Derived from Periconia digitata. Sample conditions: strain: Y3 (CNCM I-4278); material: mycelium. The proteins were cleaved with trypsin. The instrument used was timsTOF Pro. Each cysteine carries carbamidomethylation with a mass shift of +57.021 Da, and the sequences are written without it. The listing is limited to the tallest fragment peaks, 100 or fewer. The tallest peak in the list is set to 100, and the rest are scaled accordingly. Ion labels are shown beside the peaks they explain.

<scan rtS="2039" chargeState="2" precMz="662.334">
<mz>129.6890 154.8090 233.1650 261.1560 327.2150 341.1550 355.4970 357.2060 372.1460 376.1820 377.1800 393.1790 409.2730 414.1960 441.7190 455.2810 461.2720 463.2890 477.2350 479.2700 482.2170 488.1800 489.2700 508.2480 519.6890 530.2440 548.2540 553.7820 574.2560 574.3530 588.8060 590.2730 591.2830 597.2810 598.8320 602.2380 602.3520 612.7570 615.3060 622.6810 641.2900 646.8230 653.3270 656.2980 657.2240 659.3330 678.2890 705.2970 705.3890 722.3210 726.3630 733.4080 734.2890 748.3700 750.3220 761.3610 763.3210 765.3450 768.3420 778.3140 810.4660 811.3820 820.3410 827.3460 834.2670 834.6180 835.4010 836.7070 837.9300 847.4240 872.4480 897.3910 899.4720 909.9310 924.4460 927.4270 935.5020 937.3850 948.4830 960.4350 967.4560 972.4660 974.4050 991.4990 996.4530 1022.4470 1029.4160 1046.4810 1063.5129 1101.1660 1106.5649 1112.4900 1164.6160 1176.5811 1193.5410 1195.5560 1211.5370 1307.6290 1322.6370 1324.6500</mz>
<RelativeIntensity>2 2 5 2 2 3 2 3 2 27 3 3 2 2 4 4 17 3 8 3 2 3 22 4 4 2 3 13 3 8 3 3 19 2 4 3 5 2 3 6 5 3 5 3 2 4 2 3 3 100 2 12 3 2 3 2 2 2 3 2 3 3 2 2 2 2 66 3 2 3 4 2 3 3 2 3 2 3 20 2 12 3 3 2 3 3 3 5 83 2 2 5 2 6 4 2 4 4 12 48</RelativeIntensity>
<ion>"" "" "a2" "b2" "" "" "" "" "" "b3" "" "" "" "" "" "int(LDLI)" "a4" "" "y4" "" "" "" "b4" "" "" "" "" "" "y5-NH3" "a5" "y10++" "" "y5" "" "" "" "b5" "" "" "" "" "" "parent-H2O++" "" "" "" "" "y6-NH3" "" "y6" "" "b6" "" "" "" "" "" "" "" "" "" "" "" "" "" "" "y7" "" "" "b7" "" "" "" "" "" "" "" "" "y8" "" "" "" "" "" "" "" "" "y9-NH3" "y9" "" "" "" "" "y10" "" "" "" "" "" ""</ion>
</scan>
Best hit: FLDLIMNNSTR, 0.99
Calculated monoisotopic mass: 1322.6653 Da
Bonds covered: 7 of 10
Organism: Periconia digitata
Neutral mass: 1322.653 Da